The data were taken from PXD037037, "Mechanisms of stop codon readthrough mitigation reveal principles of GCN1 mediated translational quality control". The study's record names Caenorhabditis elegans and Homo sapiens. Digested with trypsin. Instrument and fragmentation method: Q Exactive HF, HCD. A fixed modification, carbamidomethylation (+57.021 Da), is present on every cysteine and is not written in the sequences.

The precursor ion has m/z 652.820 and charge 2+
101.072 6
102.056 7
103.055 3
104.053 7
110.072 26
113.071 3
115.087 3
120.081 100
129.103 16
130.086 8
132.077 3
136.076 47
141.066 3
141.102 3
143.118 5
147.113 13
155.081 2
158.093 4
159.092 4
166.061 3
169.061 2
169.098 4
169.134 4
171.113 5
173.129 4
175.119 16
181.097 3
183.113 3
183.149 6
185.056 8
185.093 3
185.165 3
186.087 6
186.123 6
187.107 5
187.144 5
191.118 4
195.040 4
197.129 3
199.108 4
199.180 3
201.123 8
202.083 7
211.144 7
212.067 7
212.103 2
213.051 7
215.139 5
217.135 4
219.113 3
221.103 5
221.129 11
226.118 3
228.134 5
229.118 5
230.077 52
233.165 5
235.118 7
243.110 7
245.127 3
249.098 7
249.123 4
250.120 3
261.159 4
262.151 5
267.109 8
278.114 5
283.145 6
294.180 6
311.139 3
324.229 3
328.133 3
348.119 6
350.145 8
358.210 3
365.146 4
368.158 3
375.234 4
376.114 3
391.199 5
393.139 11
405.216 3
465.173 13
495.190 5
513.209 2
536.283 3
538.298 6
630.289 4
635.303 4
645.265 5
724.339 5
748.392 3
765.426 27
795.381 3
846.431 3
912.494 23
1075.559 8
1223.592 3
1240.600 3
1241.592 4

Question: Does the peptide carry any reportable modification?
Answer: No, none to report.

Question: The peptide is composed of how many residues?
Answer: A total of 10 residues.

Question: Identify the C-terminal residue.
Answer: R (arginine).

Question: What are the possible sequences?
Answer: {"DNYFINYLSR": "99%"}

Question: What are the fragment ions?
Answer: {"175.12": "y1", "262.15": "y2", "375.23": "y3", "538.30": "y4", "765.43": "y6", "912.49": "y7", "1075.56": "y8", "230.08": "b2", "393.14": "b3", "158.09": "y1-NH3", "245.13": "y2-NH3", "358.21": "y3-NH3", "748.39": "y6-NH3", "212.07": "b2-H2O", "213.05": "b2-NH3", "376.11": "b3-NH3", "202.08": "a2", "365.15": "a3", "173.13": "int LS-CO", "183.11": "int LS-H2O", "201.12": "int LS", "228.13": "int IN", "233.17": "int FI-CO", "250.12": "int NY-CO", "261.16": "int FI", "278.11": "int NY", "283.15": "int YF-CO", "311.14": "int YF", "391.20": "int INY", "120.08": "imm F", "136.08": "imm Y"}

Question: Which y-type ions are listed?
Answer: y1, y2, y3, y4, y6, y7 and y8.

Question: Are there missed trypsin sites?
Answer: No missed cleavages.

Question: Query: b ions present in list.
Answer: b2 and b3.